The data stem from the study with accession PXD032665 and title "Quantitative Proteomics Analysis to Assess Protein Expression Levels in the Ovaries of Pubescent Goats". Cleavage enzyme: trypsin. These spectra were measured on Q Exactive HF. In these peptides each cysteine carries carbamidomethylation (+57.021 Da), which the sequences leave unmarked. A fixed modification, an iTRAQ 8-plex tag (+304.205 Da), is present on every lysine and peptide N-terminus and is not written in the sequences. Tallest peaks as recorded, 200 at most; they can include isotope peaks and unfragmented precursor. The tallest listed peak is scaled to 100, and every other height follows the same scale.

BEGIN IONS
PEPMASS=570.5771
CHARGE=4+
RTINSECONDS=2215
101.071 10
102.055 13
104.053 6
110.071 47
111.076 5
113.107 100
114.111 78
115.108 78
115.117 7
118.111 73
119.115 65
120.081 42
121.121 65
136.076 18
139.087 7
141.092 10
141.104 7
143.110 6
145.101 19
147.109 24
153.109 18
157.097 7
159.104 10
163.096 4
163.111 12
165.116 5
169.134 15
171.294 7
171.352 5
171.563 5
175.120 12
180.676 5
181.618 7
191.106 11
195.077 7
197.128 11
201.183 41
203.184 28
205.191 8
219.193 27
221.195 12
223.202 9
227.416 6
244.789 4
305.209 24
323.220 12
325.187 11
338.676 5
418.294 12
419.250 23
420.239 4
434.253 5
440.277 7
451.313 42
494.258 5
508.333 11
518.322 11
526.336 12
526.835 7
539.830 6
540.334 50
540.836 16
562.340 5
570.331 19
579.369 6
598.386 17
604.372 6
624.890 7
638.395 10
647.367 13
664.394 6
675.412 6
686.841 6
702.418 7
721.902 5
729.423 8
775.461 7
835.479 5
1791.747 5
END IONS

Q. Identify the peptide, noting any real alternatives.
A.
* NVEKPVQM(ox)MFK, high, 98%

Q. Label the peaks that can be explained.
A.
- tag reporter, 113.107
- tag reporter, 114.111
- tag reporter, 115.108
- tag reporter, 118.111
- tag reporter, 121.121
- tag reporter, 119.115
- b4 2+, 540.334
- y1, 451.313
- tag ion, 305.209
- b1, 419.250
- y2, 598.386
- b4 2+ isotope, 540.836
- immonium E, 102.055
- b3, 647.367
- PVQ internal, 325.187
- b2, 518.322
- immonium Q, 101.071
- b6 2+, 638.395
- y3, 729.423
- b7 2+, 702.418
- tag reporter, 115.117
- immonium M, 104.053
- y5-NH3 2+, 494.258

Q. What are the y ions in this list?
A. y1, y2 and y3.

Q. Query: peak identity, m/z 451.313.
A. Assignment for m/z 451.313: y1, i.e. the last residue (K), charge 1+.